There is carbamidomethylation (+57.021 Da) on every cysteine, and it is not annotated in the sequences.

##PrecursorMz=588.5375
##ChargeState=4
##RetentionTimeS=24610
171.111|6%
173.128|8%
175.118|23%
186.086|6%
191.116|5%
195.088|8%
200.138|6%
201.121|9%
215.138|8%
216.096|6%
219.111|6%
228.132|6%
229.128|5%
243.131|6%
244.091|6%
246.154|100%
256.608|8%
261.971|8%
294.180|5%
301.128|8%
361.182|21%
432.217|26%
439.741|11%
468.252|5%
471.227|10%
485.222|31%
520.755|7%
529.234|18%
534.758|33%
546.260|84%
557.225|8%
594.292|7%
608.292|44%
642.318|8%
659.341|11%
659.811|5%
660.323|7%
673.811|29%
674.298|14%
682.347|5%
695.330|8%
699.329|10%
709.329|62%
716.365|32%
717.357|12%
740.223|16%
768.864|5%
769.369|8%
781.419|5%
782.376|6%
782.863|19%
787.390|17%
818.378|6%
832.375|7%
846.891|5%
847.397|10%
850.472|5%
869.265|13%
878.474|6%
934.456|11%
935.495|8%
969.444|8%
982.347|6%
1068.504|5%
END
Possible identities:
#1 KICSLDDHVFMAFAGLNADAR (confidence 99%)
PTMs: only the fixed ones; Chemical formula: C102H159N29O31S2; Calculated monoisotopic mass: 2350.1198 Da; Error: +0.5 ppm; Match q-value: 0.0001; Order not shown by the fragments: K1-D6
Labelled peaks:
y1 175.12
y2 246.15
y3 361.18
y4 432.22
y5 546.26
y6 659.34
y7 716.37
y8 787.39
y9 934.46
y12^2+ 642.32
b6 717.36
b7 832.38
b8 969.44
b8^2+ 485.22
b9 1068.50
b9^2+ 534.76
b10^2+ 608.29
b11^2+ 673.81
b12^2+ 709.33
b13^2+ 782.86
b14^2+ 818.38
b15^2+ 846.89
y2-17 229.13
y5-17 529.23
y7-17 699.33
internal-GL 171.11
internal-SL-28 173.13
internal-NA 186.09
internal-AF-28 191.12
internal-LN-28 200.14
internal-SL 201.12
internal-AF 219.11
internal-LN 228.13

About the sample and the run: The material is from Trichoplax sp. H2. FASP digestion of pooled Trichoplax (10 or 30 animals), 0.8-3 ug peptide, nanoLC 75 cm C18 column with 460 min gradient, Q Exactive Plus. Sample details: material: whole animals. Digestion was done with trypsin. Fragmentation: HCD.